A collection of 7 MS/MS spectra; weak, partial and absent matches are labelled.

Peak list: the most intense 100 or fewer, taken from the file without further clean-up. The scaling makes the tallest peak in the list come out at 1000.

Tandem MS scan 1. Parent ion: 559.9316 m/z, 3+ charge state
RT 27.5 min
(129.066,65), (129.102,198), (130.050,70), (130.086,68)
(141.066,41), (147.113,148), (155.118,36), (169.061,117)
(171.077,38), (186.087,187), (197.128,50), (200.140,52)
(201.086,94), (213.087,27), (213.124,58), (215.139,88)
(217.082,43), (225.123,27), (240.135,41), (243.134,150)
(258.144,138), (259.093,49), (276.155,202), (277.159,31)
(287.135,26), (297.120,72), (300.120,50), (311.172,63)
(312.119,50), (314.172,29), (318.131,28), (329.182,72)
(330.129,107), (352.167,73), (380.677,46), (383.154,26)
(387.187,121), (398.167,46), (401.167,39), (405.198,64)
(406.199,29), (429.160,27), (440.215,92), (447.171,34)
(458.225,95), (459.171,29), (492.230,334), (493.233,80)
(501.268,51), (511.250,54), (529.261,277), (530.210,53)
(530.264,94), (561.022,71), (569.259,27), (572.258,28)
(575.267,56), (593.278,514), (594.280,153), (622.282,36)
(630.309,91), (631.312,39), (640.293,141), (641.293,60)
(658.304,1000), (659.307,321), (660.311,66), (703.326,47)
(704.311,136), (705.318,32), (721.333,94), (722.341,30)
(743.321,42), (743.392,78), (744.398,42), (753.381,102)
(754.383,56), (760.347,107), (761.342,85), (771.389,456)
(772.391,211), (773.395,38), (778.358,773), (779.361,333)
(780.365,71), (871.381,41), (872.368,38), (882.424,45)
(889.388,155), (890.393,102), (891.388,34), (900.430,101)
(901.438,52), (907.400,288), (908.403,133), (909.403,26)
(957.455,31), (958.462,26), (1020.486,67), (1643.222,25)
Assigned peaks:
* 147.11 = y1+
* 276.16 = y2+
* 405.20 = y3+
* 492.23 = y4+
* 593.28 = y5+
* 721.33 = y6+
* 778.36 = y7+
* 907.40 = y8+
* 1020.49 = y9+
* 575.27 = y10++
* 200.14 = b2+
* 329.18 = b3+
* 458.23 = b4+
* 529.26 = b5+
* 658.30 = b6+
* 771.39 = b7+
* 900.43 = b8+
* 957.46 = b9+
* 129.10 = y1-H2O+
* 130.09 = y1-NH3+
* 258.14 = y2-H2O+
* 387.19 = y3-H2O+
* 703.33 = y6-H2O+
* 704.31 = y6-NH3+
* 352.17 = y6-H2O++
* 760.35 = y7-H2O+
* 380.68 = y7-H2O++
* 889.39 = y8-H2O+
* 311.17 = b3-H2O+
* 440.22 = b4-H2O+
* 511.25 = b5-H2O+
* 640.29 = b6-H2O+
* 753.38 = b7-H2O+
* 882.42 = b8-H2O+
* 501.27 = a5+
* 630.31 = a6+
* 743.39 = a7+
* 186.09 = internal GQ
* 201.09 = internal AE
* 215.14 = internal EL-CO
* 217.08 = internal SE
* 225.12 = internal EL-H2O
* 243.13 = internal EL
* 259.09 = internal EE
* 287.14 = internal GQT
* 300.12 = internal TSE-H2O
* 312.12 = internal AEE-H2O
* 314.17 = internal AEL
* 318.13 = internal TSE
* 330.13 = internal AEE
* 401.17 = internal AEEA
* 447.17 = internal TSEE
* 459.17 = internal EEAE
* 277.16 = y2+ isotope
* 406.20 = y3+ isotope
* 493.23 = y4+ isotope
* 530.26 = b5+ isotope
* 594.28 = y5+ isotope
* 631.31 = a6+ isotope
* 641.29 = b6-H2O+ isotope
* 659.31 = b6+ isotope
* 660.31 = b6+ 2nd isotope
* 705.32 = y6-NH3+ isotope
* 722.34 = y6+ isotope
* 744.40 = a7+ isotope
* 754.38 = b7-H2O+ isotope
* 772.39 = b7+ isotope
* 773.40 = b7+ 2nd isotope
* 779.36 = y7+ isotope
* 780.37 = y7+ 2nd isotope
* 890.39 = y8-H2O+ isotope
* 901.44 = b8+ isotope
* 908.40 = y8+ isotope
* 909.40 = y8+ 2nd isotope
* 958.46 = b9+ isotope
Best hit: KAEEAELEGQTSEEK
Conf.: near certain
Not ruled out: none
Matched intensity: 89%

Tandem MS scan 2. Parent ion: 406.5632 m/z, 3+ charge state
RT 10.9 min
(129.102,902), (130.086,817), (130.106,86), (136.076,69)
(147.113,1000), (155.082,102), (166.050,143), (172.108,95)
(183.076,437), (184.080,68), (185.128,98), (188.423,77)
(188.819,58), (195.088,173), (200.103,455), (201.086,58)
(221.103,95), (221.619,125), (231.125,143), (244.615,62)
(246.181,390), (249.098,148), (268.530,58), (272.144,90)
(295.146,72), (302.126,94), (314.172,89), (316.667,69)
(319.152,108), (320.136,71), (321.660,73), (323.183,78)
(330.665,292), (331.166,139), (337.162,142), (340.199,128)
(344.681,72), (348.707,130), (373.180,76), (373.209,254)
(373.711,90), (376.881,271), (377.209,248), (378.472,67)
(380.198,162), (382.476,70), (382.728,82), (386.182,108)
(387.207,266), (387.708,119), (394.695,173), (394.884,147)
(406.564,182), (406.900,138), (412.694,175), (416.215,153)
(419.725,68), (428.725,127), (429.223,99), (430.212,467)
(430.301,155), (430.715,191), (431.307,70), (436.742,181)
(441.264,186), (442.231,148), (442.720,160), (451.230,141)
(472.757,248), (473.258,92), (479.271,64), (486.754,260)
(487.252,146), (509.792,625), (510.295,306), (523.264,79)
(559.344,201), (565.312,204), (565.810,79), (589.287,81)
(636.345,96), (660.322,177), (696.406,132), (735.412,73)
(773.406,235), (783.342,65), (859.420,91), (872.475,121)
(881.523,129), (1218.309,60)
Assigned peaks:
* 147.11 = y1+
* 246.18 = y2+
* 430.30 = y4+
* 559.34 = y5+
* 696.41 = y6+
* 348.71 = y6++
* 881.52 = y8+
* 441.26 = y8++
* 509.79 = y9++
* 340.20 = y9+++
* 200.10 = b2+
* 337.16 = b3+
* 394.70 = b7++
* 859.42 = b8+
* 430.21 = b8++
* 486.75 = b9++
* 129.10 = y1-H2O+
* 130.09 = y1-NH3+
* 565.31 = y10-NH3++
* 183.08 = b2-NH3+
* 319.15 = b3-H2O+
* 320.14 = b3-NH3+
* 321.66 = b6-NH3++
* 386.18 = b7-NH3++
* 172.11 = a2+
* 406.56 = precursor+++
* 185.13 = internal AI
* 195.09 = internal HG
* 201.09 = internal EA
* 314.17 = internal EAI
* 323.18 = internal HGK
* 451.23 = internal HEAI
* 130.11 = y1-H2O+ isotope
* 184.08 = b2-NH3+ isotope
* 406.90 = precursor+++ isotope
* 430.72 = b8++ isotope
* 431.31 = y4+ isotope
* 487.25 = b9++ isotope
* 510.30 = y9++ isotope
* 565.81 = y10-NH3++ isotope
Best hit: AQHGKHEAIVK
Conf.: near certain
Not ruled out: none
Matched intensity: 60%

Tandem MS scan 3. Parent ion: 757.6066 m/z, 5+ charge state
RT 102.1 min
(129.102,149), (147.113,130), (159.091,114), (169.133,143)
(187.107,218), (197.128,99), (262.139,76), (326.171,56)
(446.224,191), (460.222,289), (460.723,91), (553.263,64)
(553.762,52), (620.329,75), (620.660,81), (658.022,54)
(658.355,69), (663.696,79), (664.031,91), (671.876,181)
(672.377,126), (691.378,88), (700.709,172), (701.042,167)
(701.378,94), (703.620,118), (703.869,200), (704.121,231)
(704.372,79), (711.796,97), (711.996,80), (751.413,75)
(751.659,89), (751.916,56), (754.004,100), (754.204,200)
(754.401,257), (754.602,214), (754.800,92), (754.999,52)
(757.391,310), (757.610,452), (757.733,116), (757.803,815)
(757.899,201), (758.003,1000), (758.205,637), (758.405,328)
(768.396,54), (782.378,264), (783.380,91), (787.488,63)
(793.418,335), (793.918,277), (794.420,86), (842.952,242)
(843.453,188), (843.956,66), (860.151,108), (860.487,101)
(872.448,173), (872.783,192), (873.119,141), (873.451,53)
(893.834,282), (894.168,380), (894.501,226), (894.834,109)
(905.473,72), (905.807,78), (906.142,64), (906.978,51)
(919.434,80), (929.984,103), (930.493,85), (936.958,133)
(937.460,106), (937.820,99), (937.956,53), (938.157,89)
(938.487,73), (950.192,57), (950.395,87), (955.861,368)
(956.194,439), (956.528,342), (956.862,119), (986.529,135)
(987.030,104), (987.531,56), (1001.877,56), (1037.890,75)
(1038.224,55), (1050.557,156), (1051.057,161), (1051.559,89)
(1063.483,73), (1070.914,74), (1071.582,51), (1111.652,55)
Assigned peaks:
* 147.11 = y1+
* 262.14 = y2+
* 671.88 = y13++
* 793.42 = y16++
* 842.95 = y17++
* 906.98 = y18++
* 860.15 = y25+++
* 893.83 = y26+++
* 955.86 = y27+++
* 782.38 = b7+
* 919.43 = b8+
* 460.22 = b8++
* 553.26 = b9++
* 929.98 = b16++
* 620.33 = b16+++
* 986.53 = b17++
* 658.02 = b17+++
* 1050.56 = b18++
* 700.71 = b18+++
* 129.10 = y1-H2O+
* 754.00 = precursor-H2O^5
* 754.20 = precursor-NH3^5
* 757.61 = precursor^5
* 159.09 = imm W
* 460.72 = b8++ isotope
* 553.76 = b9++ isotope
* 620.66 = b16+++ isotope
* 658.36 = b17+++ isotope
* 672.38 = y13++ isotope
* 701.04 = b18+++ isotope
* 701.38 = b18+++ 2nd isotope
* 754.40 = precursor-NH3^5 isotope
* 754.60 = precursor-NH3^5 2nd isotope
* 754.80 = precursor-NH3^5 3rd isotope
* 783.38 = b7+ isotope
* 793.92 = y16++ isotope
* 794.42 = y16++ 2nd isotope
* 843.45 = y17++ isotope
* 843.96 = y17++ 2nd isotope
* 860.49 = y25+++ isotope
* 894.17 = y26+++ isotope
* 894.50 = y26+++ 2nd isotope
* 894.83 = y26+++ 3rd isotope
* 930.49 = b16++ isotope
* 956.19 = y27+++ isotope
* 956.53 = y27+++ 2nd isotope
* 956.86 = y27+++ 3rd isotope
* 987.03 = b17++ isotope
* 987.53 = b17++ 2nd isotope
* 1051.06 = b18++ isotope
* 1051.56 = b18++ 2nd isotope
Best hit: DDNRAPLHWTLARVVNLQVGADGIARSALVQNADK
Conf.: near certain
Not ruled out: none
Matched intensity: 53%

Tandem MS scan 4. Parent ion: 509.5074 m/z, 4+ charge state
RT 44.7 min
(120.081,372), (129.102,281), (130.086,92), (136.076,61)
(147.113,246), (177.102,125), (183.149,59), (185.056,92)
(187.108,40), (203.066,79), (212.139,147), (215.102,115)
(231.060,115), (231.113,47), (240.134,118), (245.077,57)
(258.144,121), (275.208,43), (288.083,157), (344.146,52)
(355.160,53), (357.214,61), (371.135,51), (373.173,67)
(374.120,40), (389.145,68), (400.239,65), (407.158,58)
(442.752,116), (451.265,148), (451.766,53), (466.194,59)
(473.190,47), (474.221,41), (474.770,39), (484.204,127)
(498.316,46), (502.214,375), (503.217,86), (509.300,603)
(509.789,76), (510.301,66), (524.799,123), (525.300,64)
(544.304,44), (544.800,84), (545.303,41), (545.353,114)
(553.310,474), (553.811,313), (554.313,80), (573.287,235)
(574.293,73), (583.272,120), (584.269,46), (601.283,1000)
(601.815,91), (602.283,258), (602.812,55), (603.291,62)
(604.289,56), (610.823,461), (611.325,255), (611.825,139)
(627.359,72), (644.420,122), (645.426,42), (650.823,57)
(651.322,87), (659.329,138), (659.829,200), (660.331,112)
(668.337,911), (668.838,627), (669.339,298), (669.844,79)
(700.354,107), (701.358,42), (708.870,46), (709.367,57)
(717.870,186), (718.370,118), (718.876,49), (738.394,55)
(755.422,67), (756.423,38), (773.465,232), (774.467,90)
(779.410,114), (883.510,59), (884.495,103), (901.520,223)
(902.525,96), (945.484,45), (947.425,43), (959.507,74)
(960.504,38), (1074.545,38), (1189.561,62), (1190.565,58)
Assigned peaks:
* 147.11 = y1+
* 275.21 = y2+
* 545.35 = y4+
* 644.42 = y5+
* 773.47 = y6+
* 901.52 = y7+
* 451.27 = y7++
* 524.80 = y8++
* 553.31 = y9++
* 610.82 = y10++
* 668.34 = y11++
* 717.87 = y12++
* 258.14 = b2+
* 373.17 = b3+
* 502.21 = b4+
* 601.28 = b5+
* 700.35 = b6+
* 129.10 = y1-H2O+
* 130.09 = y1-NH3+
* 883.51 = y7-H2O+
* 884.50 = y7-NH3+
* 442.75 = y7-NH3++
* 544.30 = y9-H2O++
* 544.80 = y9-NH3++
* 601.82 = y10-H2O++
* 659.33 = y11-H2O++
* 659.83 = y11-NH3++
* 708.87 = y12-H2O++
* 240.13 = b2-H2O+
* 355.16 = b3-H2O+
* 484.20 = b4-H2O+
* 583.27 = b5-H2O+
* 474.22 = a4+
* 573.29 = a5+
* 187.11 = internal VD-CO
* 203.07 = internal DD-CO
* 215.10 = internal VD
* 231.06 = internal DD
* 245.08 = internal ED
* 288.08 = internal DDG
* 344.15 = internal DEV
* 374.12 = internal EDE
* 473.19 = internal EDEV
* 498.32 = internal VRNK
* 120.08 = imm F
* 451.77 = y7++ isotope
* 503.22 = b4+ isotope
* 525.30 = y8++ isotope
* 545.30 = y9-NH3++ isotope
* 553.81 = y9++ isotope
* 554.31 = y9++ 2nd isotope
* 574.29 = a5+ isotope
* 602.28 = b5+ isotope
* 603.29 = b5+ 2nd isotope
* 611.33 = y10++ isotope
* 611.83 = y10++ 2nd isotope
* 645.43 = y5+ isotope
* 660.33 = y11-NH3++ isotope
* 668.84 = y11++ isotope
* 669.34 = y11++ 2nd isotope
* 669.84 = y11++ 3rd isotope
* 701.36 = b6+ isotope
* 709.37 = y12-H2O++ isotope
* 718.37 = y12++ isotope
* 718.88 = y12++ 2nd isotope
* 774.47 = y6+ isotope
* 902.53 = y7+ isotope
Best hit: KEDEVVDDGFQEVRNKK
Conf.: near certain
Not ruled out: none
Matched intensity: 80%

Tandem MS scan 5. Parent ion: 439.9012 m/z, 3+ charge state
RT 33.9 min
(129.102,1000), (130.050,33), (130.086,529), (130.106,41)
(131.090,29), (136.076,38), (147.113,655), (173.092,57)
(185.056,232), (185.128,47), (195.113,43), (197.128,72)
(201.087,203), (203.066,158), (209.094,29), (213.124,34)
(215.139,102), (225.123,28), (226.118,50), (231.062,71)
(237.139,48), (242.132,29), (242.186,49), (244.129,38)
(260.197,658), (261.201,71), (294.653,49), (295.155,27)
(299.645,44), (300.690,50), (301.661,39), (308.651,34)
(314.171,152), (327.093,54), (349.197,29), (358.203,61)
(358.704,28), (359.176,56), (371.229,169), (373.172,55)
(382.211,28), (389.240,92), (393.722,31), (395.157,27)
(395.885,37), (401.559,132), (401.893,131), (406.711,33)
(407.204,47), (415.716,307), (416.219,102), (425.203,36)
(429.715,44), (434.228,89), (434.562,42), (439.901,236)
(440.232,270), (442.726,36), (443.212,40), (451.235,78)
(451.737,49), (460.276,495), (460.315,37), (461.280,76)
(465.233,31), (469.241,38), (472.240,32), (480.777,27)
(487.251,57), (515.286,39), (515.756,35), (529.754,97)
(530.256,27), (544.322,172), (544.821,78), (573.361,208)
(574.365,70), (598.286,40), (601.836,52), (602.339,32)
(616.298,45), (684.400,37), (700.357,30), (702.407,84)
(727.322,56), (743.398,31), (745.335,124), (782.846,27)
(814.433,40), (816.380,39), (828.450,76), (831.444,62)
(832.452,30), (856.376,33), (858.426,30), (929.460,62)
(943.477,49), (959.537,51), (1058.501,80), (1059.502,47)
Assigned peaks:
* 147.11 = y1+
* 260.20 = y2+
* 389.24 = y3+
* 460.28 = y4+
* 573.36 = y5+
* 702.41 = y6+
* 831.44 = y7+
* 959.54 = y8+
* 544.32 = y9++
* 601.84 = y10++
* 401.56 = y10+++
* 231.06 = b2+
* 487.25 = b4+
* 244.13 = b4++
* 616.30 = b5+
* 308.65 = b5++
* 745.34 = b6+
* 373.17 = b6++
* 858.43 = b7+
* 429.72 = b7++
* 929.46 = b8+
* 465.23 = b8++
* 1058.50 = b9+
* 529.75 = b9++
* 129.10 = y1-H2O+
* 130.09 = y1-NH3+
* 242.19 = y2-H2O+
* 371.23 = y3-H2O+
* 684.40 = y6-H2O+
* 469.24 = b4-H2O+
* 598.29 = b5-H2O+
* 299.65 = b5-H2O++
* 727.32 = b6-H2O+
* 203.07 = a2+
* 434.23 = precursor-NH3+++
* 439.90 = precursor+++
* 173.09 = internal AE-CO
* 185.13 = internal LA
* 201.09 = internal AE
* 314.17 = internal ELA
* 443.21 = internal EELA
* 515.29 = internal KKEE
* 130.11 = y1-H2O+ isotope
* 131.09 = y1-NH3+ isotope
* 261.20 = y2+ isotope
* 401.89 = y10+++ isotope
* 434.56 = precursor-NH3+++ isotope
* 440.23 = precursor+++ isotope
* 461.28 = y4+ isotope
* 530.26 = b9++ isotope
* 544.82 = y9++ isotope
* 574.37 = y5+ isotope
* 602.34 = y10++ isotope
* 832.45 = y7+ isotope
* 1059.50 = b9+ isotope
Best hit: DDKKEELAEIK
Conf.: near certain
Not ruled out: none
Matched intensity: 75%

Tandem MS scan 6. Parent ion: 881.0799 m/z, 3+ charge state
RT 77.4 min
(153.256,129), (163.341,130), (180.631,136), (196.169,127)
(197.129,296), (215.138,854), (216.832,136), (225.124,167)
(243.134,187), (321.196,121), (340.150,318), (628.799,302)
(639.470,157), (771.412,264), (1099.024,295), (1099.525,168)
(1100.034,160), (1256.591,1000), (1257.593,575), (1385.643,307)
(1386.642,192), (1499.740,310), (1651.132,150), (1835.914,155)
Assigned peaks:
* 771.41 = y6+
* 628.80 = y11++
* 1099.02 = y20++
* 243.13 = b2+
* 1256.59 = b12+
* 1385.64 = b13+
* 225.12 = b2-H2O+
* 340.15 = b3-H2O+
* 215.14 = a2+
* 1099.53 = y20++ isotope
* 1100.03 = y20++ 2nd isotope
* 1257.59 = b12+ isotope
* 1386.64 = b13+ isotope
Best hit: EIDSPTANDSILEPSDADYRFSAK
Conf.: toss-up
Not ruled out: none

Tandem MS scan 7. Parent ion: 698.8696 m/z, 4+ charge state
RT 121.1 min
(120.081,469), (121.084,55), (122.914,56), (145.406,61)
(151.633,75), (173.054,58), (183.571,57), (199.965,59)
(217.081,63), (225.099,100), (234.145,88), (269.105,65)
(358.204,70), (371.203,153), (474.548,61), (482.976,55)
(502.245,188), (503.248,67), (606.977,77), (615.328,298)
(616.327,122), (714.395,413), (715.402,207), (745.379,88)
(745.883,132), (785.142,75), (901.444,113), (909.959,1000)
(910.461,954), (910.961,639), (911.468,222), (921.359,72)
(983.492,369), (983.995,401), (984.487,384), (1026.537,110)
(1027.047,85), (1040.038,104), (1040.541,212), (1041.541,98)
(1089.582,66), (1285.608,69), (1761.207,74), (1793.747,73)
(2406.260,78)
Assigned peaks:
* 234.15 = y2+
* 371.20 = y3+
* 502.25 = y4+
* 615.33 = y5+
* 714.40 = y6+
* 1089.58 = y9+
* 745.38 = b11++
* 909.96 = b14++
* 606.98 = b14+++
* 983.49 = b15++
* 1040.04 = b16++
* 901.44 = b14-NH3++
* 217.08 = internal TD
* 225.10 = internal HS
* 269.11 = internal MH
* 120.08 = imm F
* 121.08 = imm F isotope
* 503.25 = y4+ isotope
* 616.33 = y5+ isotope
* 715.40 = y6+ isotope
* 745.88 = b11++ isotope
* 910.46 = b14++ isotope
* 910.96 = b14++ 2nd isotope
* 911.47 = b14++ 3rd isotope
* 984.00 = b15++ isotope
* 1040.54 = b16++ isotope
Best hit: EEYYQRRIHTLITDFIVLMHSK
Conf.: very likely
Not ruled out: none
Matched intensity: 80%

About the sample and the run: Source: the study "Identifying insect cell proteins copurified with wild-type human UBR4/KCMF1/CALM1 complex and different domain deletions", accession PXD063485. The specimen is from Trichoplusia ni. Recorded for this sample: strain: High Five cells; material: purified recombinant human UBR4/KCMF1/CALM1 complex with copurified insect proteins; extract: HisTrap affinity and size-exclusion purification. Proteolysis was carried out with trypsin. Mass spectrometer Orbitrap Exploris 480, fragmentation HCD.